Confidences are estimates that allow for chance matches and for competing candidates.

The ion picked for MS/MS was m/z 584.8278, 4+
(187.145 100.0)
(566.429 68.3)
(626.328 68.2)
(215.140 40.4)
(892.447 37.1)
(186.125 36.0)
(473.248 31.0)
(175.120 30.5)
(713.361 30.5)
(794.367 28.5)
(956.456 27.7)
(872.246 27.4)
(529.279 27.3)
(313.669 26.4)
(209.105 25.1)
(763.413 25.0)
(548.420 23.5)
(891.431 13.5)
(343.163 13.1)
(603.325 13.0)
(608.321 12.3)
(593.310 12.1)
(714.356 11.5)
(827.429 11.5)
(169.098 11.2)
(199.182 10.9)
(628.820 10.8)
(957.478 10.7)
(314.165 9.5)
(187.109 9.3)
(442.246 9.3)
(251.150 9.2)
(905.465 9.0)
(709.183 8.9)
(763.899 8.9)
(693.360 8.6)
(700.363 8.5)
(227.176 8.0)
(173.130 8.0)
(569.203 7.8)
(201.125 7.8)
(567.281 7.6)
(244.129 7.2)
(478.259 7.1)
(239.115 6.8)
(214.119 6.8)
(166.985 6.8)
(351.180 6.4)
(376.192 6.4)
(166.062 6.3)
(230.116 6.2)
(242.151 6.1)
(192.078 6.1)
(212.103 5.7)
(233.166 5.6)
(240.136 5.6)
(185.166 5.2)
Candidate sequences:
#1 TILDKVKLDSPAGTALSPSGHTK | possible, 60%
Observed mass: 2335.282 Da
Labelled peaks: 187.145 is a2+; 212.103 is internal AGT-H2O; 215.140 is b2+; 230.116 is internal AGT; 313.669 is y6++; 442.246 is y4+; 529.279 is y5+; 603.325 is y13-H2O++; 608.321 is y6-H2O+; 626.328 is y6+; 713.361 is y7+

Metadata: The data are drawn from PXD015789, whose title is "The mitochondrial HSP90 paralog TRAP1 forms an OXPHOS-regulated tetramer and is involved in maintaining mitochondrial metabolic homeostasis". The sample analysed here came from Homo sapiens. The sample: strain: HEK293T; material: mitochondrial lysate pull-down; treatment: bait: TRAP1 wild type. Protease for the digest: trypsin. How were the spectra acquired? On Q Exactive, using HCD.